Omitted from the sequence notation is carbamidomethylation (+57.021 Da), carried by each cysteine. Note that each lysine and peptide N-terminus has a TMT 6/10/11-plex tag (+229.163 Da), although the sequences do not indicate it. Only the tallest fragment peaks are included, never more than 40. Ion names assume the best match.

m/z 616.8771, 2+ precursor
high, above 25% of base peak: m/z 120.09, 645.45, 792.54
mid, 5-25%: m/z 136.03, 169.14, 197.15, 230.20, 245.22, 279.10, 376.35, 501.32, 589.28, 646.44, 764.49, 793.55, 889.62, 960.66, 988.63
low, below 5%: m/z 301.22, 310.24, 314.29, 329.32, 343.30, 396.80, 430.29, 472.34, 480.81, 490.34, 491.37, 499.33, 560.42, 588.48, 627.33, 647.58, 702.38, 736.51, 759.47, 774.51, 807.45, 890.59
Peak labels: 245.22 -> y2 +IL; 645.45 -> y6; 329.32 -> b1 +V; 430.29 -> b2 +T; 501.32 -> b3 +A; 792.54 -> b6 +SGF; 889.62 -> b7 +P; 988.63 -> b8 +V; 774.51 -> b6-18; 301.22 -> a1; 560.42 -> a4; 764.49 -> a6; 960.66 -> a8; 120.09 -> immonium F; 646.44 -> y6+i; 793.55 -> b6+i; 890.59 -> b7+i
Top candidate: VTASGFPVIL, probability 0.98
Mods: only the fixed ones; Theoretical neutral mass: 1231.7379 Da; Mass error: +1.4 ppm; Explained intensity: 74%; Backbone bonds with an ion: 7 of 9; Source protein: Beta-hexosaminidase subunit beta (HEXB, P07686); Residues: 436-445; Organism: Homo sapiens; Measured neutral mass: 1231.740 Da; Peptide ends: one end was not made by the enzyme

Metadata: The specimen is from Homo sapiens. The enzyme used for digestion was trypsin. Instrument: Orbitrap Fusion, HCD. Fragment masses are of low resolution, good to about 0.5 m/z.